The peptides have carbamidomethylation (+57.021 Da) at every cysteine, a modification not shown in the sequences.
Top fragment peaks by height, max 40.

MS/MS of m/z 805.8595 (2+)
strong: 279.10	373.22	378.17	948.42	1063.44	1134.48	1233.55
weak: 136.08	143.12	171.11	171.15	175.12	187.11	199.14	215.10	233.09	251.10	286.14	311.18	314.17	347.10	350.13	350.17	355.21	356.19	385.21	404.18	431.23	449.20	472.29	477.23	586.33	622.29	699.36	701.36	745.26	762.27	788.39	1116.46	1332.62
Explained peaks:
175.12 y1
373.22 y3
472.29 y4
586.33 y5
701.36 y6
788.39 y7
948.42 y8
1063.44 y9
1134.48 y10
1233.55 y11
1332.62 y12
279.10 b2
378.17 b3
477.23 b4
355.21 y3-18
356.19 y3-17
1116.46 y10-18
251.10 a2
350.17 a3
143.12 internal VA-28
171.11 internal VA
171.15 internal VV-28
187.11 internal DV-28
199.14 internal VV
215.10 internal DV
286.14 internal VAD
314.17 internal DVV
347.10 internal ADC
385.21 internal DVVA
136.08 Imm-Y
First choice: YDVVADCSDNVPTR
P(correct): 99%
Chemical formula: C66H103N19O26S; Calculated monoisotopic mass: 1609.7042 Da; Error: +0.1 ppm; Explained intensity: 94%; Bonds covered: 11 of 13; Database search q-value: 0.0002; Observed mass: 1609.704 Da; Order not fixed by the main ion series: Y1-D2, P12-T13

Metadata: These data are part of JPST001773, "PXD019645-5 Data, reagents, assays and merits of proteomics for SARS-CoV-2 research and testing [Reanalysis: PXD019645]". Enzyme: trypsin. Acquisition was done on Orbitrap Fusion Lumos.